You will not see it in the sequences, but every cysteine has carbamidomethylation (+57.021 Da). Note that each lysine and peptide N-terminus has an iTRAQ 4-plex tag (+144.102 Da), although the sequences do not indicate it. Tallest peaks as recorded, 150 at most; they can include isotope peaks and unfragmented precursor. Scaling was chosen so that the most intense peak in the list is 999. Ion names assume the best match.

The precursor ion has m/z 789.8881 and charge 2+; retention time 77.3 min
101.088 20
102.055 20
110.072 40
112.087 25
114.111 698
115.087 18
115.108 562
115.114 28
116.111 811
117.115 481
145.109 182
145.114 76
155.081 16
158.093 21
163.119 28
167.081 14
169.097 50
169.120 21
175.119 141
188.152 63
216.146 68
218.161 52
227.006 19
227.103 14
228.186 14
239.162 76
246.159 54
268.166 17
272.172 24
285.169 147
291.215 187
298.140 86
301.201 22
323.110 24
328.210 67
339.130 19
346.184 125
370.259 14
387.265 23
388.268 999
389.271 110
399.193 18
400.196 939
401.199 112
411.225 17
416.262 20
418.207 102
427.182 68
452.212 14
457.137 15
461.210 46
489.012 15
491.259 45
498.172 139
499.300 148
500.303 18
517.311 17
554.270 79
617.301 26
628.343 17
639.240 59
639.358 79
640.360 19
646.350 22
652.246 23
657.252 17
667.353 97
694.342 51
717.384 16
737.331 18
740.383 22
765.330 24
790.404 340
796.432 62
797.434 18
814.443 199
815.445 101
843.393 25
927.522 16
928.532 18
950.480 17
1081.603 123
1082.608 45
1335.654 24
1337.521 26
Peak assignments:
y1 +K: 291.215
y2 +P: 388.268
y3 +E: 517.311
y4 +E: 646.350
y5 +A: 717.384
y6 +P: 814.443
y7 +L: 927.522
y9 +PG: 1081.603
b1 +A: 216.146
b3 +S[Phospho]D: 498.172
b5 +PG: 652.246
b6 +L: 765.330
y2-H2O: 370.259
y3-H2O: 499.300
y4-H2O: 628.343
y6-H2O: 796.432
b2-H3PO4: 285.169
b3-H3PO4: 400.196
b5-H3PO4: 554.270
b6-H3PO4: 667.353
a1: 188.152
a6: 737.331
int. PG: 155.081
int. PA: 169.097
int. EP: 227.103
int. PGL: 268.166
int. PAE: 298.140
int. LPAE: 411.225
int. PAEE: 427.182
immonium E: 102.055
intact tag: 145.109
tag reporter: 114.111
tag reporter: 115.108
tag reporter: 115.114
tag reporter: 116.111
tag reporter: 117.115
y2 13C: 389.271
b3-H3PO4 13C: 401.199
y3-H2O 13C: 500.303
y6-H2O 13C: 797.434
y6 13C: 815.445
y7 13C: 928.532
y9 13C: 1082.608
Match: AS[Phospho]DPGLPAEEPK, 99%
Elemental formula: C60[13C]6H108N15[15N]2O25P
Monoisotopic mass: 1577.7582 Da
Bonds covered: 9 of 11
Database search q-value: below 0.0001
Taxon: Mus musculus
Measured neutral mass: 1577.762 Da

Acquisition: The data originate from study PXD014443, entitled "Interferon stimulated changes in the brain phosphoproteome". The sample was sourced from Mus musculus. The study asks how type I interferon (IFN-α) changes protein phosphorylation in the brain. Primary mouse microglia and astrocytes were treated with IFN-α for 0, 5, 15 and 30 min, and cerebella of transgenic GIFN39 mice with brain-targeted IFN-α production were compared with wild-type mice. Conditions were multiplexed with isobaric labels, and peptides were split into phospho-enriched and non-phosphorylated populations with HILIC fractionation. Peptides were generated by digestion with trypsin. MS instrument: Q Exactive.